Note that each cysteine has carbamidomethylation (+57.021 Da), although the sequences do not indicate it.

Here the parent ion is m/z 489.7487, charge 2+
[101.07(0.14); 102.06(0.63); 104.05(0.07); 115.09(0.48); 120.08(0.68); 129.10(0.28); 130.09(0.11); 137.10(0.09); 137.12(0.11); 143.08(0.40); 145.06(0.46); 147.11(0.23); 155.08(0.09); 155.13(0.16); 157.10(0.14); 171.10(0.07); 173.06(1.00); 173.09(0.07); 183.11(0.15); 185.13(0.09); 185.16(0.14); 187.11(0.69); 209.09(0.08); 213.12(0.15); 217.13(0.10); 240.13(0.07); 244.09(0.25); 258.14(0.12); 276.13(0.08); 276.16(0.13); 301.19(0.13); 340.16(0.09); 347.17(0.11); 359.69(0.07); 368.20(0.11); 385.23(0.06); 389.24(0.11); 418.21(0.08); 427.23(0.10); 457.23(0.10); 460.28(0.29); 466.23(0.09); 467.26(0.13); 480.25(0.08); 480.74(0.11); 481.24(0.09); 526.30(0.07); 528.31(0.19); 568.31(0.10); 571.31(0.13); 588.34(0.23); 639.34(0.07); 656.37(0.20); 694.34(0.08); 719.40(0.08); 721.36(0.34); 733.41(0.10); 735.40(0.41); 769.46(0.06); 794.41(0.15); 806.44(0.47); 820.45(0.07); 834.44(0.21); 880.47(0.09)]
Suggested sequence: (carb)-EAFQALEK
Assignment confidence: confident
Other candidates: -
Modified residues: carbamylation on the N-terminus
Formula: C43H67N11O15
Mass error: +1.1 ppm
Matched intensity: 53%
Cleavages seen: 7 of 7
Protein: Twinfilin-1 (TWF1, Q12792)
Taxon: Homo sapiens
Observed mass: 977.483 Da
Peak labels: 101.07 = Imm-Q, 102.06 = Imm-E, 120.08 = Imm-F, 129.10 = y1-H2O, 130.09 = y1-NH3, 145.06 = a1, 147.11 = y1, 173.06 = b1, 185.13 = int. AL, 244.09 = b2, 258.14 = y2-H2O, 276.13 = int. FQ, 276.16 = y2, 347.17 = int. AFQ, 359.69 = y6-NH3(2+), 368.20 = y6(2+), 389.24 = y3, 418.21 = int. AFQA, 460.28 = y4, 480.74 = parent-H2O(2+), 481.24 = parent-NH3(2+), 571.31 = y5-NH3, 588.34 = y5, 735.40 = y6, 806.44 = y7

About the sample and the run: Sample from Homo sapiens. Sample details: material: cells; strain: 143B.TK- and its rho0 derivative (mixed); method: SILAC labelling, Q Exactive; silac mix: rho0 cells versus parental 143B.TK- cells. The enzyme used for digestion was trypsin. Fragmentation: HCD.